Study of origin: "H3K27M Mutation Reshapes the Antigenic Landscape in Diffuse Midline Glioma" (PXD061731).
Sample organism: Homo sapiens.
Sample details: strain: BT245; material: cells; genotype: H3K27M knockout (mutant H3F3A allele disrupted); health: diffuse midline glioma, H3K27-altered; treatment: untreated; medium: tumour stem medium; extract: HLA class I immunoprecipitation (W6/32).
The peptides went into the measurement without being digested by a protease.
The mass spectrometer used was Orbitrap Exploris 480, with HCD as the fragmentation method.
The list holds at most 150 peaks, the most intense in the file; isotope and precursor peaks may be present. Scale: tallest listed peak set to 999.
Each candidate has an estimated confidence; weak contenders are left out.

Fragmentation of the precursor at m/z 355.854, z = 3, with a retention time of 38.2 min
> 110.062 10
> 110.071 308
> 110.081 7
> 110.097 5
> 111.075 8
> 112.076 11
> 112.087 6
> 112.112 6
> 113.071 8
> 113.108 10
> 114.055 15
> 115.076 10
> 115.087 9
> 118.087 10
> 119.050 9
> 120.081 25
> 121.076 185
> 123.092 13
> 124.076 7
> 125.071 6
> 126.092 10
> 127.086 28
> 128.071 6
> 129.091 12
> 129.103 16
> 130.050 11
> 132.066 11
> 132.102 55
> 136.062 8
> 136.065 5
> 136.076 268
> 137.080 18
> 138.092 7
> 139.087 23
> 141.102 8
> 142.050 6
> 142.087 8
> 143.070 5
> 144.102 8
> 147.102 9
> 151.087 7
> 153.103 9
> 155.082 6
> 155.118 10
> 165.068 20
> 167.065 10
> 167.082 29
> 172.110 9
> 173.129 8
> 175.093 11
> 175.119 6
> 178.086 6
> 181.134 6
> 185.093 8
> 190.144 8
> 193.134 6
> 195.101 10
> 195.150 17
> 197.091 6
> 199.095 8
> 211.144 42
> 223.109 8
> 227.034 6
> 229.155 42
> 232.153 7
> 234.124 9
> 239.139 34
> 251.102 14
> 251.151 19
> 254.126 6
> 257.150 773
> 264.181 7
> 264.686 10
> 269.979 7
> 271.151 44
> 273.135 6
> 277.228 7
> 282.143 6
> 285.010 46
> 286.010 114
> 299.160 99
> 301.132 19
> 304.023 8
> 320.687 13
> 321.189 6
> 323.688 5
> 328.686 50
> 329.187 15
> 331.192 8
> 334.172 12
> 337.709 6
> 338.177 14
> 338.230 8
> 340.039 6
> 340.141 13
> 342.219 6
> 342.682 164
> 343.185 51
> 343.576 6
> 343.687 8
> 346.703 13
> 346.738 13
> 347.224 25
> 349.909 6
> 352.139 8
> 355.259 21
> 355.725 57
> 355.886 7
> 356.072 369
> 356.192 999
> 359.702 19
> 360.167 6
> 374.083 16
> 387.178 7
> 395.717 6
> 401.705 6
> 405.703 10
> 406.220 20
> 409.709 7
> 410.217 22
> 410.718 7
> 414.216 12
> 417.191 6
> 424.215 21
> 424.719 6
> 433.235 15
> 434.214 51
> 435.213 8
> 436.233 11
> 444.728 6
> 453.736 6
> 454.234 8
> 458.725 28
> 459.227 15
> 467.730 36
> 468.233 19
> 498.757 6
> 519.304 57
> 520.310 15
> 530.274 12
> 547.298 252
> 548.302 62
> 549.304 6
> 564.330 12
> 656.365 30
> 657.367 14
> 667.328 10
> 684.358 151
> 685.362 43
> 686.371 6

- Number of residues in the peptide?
  8 amino acid residues.

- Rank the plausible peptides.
  RNYLHYSL 99%

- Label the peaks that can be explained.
  110.07 (imm(H)), 111.08 (imm(H) 13C), 112.09 (imm(R-NH3)), 132.10 (y1), 136.08 (imm(Y)), 137.08 (imm(Y) 13C), 254.13 (b2-NH3), 271.15 (b2), 334.17 (b5-NH3(2+)), 342.68 (b5(2+)), 343.19 (b5(2+) 13C), 343.69 (b5(2+) 13C2), 406.22 (a3), 414.22 (internal YLH), 417.19 (b3-NH3), 424.22 (b6(2+)), 424.72 (b6(2+) 13C), 434.21 (b3), 458.73 (b7-H2O(2+)), 459.23 (b7-H2O(2+) 13C), 467.73 (b7(2+)), 468.23 (b7(2+) 13C), 519.30 (a4), 520.31 (a4 13C), 530.27 (b4-NH3), 547.30 (b4), 548.30 (b4 13C), 549.30 (b4 13C2), 656.37 (a5), 657.37 (a5 13C), 667.33 (b5-NH3), 684.36 (b5), 685.36 (b5 13C), 686.37 (b5 13C2)

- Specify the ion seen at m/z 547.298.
  Ion b4 is the peak at m/z 547.298: the first 4 residues (RNYL), charge 1+.

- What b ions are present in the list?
  b2, b3, b4, b5, b6 and b7.